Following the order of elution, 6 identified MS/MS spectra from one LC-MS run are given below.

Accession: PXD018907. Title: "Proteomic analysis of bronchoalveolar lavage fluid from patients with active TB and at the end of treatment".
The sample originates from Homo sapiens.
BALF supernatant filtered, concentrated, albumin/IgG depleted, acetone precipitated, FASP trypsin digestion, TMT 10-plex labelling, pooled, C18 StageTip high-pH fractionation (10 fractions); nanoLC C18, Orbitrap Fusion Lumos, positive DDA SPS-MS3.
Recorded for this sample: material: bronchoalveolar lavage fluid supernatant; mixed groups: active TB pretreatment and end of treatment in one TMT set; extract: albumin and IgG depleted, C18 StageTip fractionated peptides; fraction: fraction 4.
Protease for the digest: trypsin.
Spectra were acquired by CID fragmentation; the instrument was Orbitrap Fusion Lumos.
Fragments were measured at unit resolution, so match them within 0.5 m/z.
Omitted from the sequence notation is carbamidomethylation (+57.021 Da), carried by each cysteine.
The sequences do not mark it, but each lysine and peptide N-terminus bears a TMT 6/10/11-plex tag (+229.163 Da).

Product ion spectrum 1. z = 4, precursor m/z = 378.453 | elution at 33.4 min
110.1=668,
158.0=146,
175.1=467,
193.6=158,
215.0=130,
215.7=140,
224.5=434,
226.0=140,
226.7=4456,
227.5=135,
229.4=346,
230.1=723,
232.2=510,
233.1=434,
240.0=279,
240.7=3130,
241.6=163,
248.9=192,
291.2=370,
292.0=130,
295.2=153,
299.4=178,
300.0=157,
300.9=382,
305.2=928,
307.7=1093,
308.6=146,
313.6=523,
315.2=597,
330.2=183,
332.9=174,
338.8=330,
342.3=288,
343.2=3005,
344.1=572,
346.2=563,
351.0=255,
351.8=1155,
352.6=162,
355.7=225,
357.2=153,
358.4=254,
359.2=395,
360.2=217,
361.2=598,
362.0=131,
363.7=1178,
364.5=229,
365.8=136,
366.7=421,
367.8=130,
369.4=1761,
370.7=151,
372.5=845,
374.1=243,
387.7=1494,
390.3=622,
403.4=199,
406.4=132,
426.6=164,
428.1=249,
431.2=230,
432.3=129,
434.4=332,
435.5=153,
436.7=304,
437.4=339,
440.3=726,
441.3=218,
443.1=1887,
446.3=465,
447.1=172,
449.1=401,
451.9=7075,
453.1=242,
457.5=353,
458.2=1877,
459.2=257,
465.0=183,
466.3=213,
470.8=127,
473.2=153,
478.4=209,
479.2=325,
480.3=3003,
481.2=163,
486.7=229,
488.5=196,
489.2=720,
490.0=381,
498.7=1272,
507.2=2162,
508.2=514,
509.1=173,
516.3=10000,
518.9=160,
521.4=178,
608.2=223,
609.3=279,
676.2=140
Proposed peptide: LHEQCRPWR, high
Fragment matches:
- Imm-H, 110.1
- y1, 175.1
- b2^2+, 240.7
- b3^2+, 305.2
- y4^2+, 307.7
- a1, 315.2
- b1, 343.2
- b6^3+, 351.8
- y2, 361.2
- y2 M+1, 362.0
- b4^2+, 369.4
- y5^2+, 387.7
- y6^2+, 451.9
- y3, 458.2
- y3 M+1, 459.2
- b2, 480.3
- b2 M+1, 481.2
- y7-18^2+, 507.2
- y7^2+, 516.3
- b3, 609.3

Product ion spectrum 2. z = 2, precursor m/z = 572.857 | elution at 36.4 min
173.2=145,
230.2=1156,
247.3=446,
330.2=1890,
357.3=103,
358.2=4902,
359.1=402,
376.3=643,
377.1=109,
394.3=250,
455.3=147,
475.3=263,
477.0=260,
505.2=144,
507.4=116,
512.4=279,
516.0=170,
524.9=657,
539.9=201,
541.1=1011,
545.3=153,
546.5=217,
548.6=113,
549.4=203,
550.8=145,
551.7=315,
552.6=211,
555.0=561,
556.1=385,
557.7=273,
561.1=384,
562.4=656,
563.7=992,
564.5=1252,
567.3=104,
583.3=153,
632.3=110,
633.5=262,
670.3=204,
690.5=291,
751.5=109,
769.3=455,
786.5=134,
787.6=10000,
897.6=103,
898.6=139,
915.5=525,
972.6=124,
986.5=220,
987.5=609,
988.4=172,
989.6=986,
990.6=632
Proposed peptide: QPGASVK, high
Fragment matches:
- a1, 330.2
- b1, 358.2
- b1 M+1, 359.1
- y1, 376.3
- y6^2+, 394.3
- y2, 475.3
- b3, 512.4
- y3, 562.4
- prec-18^2+, 563.7
- y4, 633.5
- b5, 670.3
- y5, 690.5
- y6, 787.6

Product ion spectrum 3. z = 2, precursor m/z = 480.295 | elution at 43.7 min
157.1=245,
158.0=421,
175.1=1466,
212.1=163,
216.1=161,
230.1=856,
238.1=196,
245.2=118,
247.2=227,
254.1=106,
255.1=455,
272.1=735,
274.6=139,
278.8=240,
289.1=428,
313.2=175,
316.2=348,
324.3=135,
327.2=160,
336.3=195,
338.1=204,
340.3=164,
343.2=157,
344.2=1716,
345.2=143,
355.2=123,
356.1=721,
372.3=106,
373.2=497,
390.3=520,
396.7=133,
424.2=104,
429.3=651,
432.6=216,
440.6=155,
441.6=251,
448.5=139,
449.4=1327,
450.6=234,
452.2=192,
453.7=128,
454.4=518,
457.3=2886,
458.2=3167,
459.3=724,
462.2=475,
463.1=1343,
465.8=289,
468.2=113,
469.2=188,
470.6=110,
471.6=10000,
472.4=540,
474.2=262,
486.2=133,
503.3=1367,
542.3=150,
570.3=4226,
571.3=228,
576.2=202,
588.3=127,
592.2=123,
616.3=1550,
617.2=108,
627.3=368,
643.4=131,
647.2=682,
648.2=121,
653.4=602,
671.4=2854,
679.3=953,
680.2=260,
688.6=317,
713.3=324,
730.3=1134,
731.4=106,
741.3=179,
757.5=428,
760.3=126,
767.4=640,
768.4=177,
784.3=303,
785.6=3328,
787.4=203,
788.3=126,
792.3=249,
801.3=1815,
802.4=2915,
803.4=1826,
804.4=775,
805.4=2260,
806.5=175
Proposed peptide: NILTGGR, fairly high
Fragment matches:
- y1-18, 157.1
- y1-17, 158.0
- y1, 175.1
- y3-17, 272.1
- y3, 289.1
- a1, 316.2
- b1, 344.2
- y4-17, 373.2
- y4, 390.3
- a2, 429.3
- b2, 457.3
- prec-18^2+, 471.6
- y5, 503.3
- b3, 570.3
- b3 M+1, 571.3
- y6, 616.3
- y6 M+1, 617.2
- b4-18, 653.4
- b4, 671.4
- b6-18, 767.4
- b6, 785.6

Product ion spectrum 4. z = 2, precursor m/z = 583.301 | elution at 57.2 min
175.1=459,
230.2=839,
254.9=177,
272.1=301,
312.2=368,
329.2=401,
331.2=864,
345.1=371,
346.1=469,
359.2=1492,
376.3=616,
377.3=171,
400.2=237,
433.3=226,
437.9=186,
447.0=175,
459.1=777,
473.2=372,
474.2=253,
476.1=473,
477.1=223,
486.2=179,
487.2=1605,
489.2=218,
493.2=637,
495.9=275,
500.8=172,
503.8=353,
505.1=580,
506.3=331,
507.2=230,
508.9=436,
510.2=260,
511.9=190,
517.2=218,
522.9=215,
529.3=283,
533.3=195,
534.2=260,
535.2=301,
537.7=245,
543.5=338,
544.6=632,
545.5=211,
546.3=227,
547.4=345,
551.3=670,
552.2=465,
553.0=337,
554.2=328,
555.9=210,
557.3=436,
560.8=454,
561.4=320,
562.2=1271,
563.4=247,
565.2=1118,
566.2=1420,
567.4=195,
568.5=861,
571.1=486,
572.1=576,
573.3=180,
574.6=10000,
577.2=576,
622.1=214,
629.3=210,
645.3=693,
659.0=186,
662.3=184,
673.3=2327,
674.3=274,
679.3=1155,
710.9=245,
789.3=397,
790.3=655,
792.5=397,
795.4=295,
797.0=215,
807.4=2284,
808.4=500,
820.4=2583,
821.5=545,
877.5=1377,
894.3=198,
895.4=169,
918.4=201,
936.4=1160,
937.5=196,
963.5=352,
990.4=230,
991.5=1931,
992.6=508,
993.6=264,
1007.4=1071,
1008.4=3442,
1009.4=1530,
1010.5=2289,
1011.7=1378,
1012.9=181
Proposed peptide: EQWFGNR, high
Fragment matches:
- y1, 175.1
- y2-17, 272.1
- a1, 331.2
- y3, 346.1
- b1, 359.2
- b2, 487.2
- y4, 493.2
- prec-18^2+, 574.6
- a3, 645.3
- b3, 673.3
- b3 M+1, 674.3
- y5, 679.3
- y6-17, 790.3
- y6, 807.4
- y6 M+1, 808.4
- b4, 820.4
- b4 M+1, 821.5
- b5, 877.5
- a6, 963.5
- b6, 991.5
- b6 M+1, 992.6

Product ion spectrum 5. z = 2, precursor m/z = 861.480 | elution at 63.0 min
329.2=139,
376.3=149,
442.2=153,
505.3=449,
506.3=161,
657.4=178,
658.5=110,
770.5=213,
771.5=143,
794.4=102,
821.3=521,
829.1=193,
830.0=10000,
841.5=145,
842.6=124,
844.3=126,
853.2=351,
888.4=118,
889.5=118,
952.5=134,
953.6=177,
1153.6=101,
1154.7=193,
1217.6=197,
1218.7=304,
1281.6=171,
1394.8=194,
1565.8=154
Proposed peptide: VISQIAM(ox)NDEK, fairly high
Fragment matches:
- b1, 329.2
- y1, 376.3
- b2, 442.2
- y2, 505.3
- y2 M+1, 506.3
- b4, 657.4
- b5, 770.5
- b6, 841.5
- prec-17^2+, 853.2
- b9, 1217.6

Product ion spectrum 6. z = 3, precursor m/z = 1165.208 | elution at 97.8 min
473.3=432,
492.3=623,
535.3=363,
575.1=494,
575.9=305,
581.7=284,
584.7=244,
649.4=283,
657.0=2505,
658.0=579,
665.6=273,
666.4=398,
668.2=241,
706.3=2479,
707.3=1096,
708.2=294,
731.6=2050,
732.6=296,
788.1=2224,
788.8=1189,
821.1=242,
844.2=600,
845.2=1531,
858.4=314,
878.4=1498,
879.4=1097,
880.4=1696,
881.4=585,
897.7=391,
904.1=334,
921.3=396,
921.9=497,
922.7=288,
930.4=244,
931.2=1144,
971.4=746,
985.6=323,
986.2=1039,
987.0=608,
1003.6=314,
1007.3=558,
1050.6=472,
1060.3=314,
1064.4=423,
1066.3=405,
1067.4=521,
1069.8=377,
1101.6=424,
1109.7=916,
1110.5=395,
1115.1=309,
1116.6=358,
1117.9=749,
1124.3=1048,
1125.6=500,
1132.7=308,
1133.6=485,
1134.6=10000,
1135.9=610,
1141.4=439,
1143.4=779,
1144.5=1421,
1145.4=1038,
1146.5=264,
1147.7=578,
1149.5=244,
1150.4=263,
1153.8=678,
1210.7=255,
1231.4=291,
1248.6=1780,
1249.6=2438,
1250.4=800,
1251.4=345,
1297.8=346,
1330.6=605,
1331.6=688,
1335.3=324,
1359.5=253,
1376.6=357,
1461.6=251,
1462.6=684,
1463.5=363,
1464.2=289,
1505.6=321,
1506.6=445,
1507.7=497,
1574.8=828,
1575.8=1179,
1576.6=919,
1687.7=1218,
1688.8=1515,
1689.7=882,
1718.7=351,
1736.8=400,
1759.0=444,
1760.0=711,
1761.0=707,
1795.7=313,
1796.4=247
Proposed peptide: VYPGEQYTYMLLATEEQSPGEGDGNCVTR, high
Fragment matches:
- b2, 492.3
- y4, 535.3
- y5, 649.4
- y6, 706.3
- y6 M+1, 707.3
- b10^2+, 731.6
- b11^2+, 788.1
- y8, 878.4
- y17^2+, 904.1
- b15-18^2+, 986.2
- y9, 1007.3
- y10, 1064.4
- y11-18, 1143.4
- y11-17, 1144.5
- y11-17 M+1, 1145.4
- b8-18, 1149.5
- y12, 1248.6
- b9, 1330.6
- y13, 1376.6
- b10, 1461.6
- y14, 1505.6
- b11, 1574.8
- b12, 1687.7
- b12 M+1, 1688.8
- b13, 1759.0